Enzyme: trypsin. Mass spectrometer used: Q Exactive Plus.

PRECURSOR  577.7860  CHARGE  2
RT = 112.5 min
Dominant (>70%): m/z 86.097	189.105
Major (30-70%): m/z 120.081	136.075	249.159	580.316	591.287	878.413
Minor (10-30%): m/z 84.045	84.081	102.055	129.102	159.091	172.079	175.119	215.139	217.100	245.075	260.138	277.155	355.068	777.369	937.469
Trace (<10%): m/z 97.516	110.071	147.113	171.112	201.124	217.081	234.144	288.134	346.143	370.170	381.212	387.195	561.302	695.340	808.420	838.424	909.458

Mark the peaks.
86.097  immonium L/I
249.159  a2
136.075  immonium Y
878.413  y7
591.287  y5
120.081  immonium F
175.119  y1
777.369  y6
277.155  b2
260.138  internal TW-28
159.091  immonium W
215.139  internal IT
387.195  y3
288.134  internal TW
370.170  y3-17

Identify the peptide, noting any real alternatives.
YITWGFPDR (prob. 99%)